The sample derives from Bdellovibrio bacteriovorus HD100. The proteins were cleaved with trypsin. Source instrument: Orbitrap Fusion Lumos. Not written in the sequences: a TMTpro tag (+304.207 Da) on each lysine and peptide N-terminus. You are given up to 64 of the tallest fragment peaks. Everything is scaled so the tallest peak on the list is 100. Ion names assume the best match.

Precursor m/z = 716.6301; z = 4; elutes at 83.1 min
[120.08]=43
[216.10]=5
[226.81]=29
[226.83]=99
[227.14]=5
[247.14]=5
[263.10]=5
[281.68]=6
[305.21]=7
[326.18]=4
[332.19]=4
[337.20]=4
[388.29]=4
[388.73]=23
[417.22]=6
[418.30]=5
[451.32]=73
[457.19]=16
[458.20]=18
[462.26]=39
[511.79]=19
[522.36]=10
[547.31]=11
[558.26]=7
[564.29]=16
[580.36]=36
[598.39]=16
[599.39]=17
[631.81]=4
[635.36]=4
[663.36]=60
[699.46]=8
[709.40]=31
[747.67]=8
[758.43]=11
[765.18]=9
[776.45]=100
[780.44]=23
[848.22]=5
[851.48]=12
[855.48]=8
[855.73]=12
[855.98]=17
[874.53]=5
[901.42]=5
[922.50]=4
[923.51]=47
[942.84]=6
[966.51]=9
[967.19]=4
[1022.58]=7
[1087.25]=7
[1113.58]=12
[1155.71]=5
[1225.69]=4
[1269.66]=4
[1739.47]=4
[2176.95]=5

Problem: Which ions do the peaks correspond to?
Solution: y(1) +K at 451.32, y(2) +E at 580.36, y(3) +E at 709.40, y(4) +A at 780.44, y(5) +A at 851.48, y(6) +D at 966.51, y(7) +F at 1113.58, y(9) +GV at 1269.66, b(3) +GSD at 564.29, b(4) +V at 663.36, b(5) +I at 776.45, b(6) +F at 923.51, b(7) +V at 1022.58, y(2)-H2O^2 at 281.68, b(5)-H2O at 758.43, a(4) at 635.36, internal NT at 216.10, internal FV at 247.14, internal FD at 263.10, Imm-F at 120.08, cleaved tag at 305.21

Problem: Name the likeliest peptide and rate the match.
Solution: GSDVIFVAAGASNTGVFDAAEEK
Confidence in the match: confident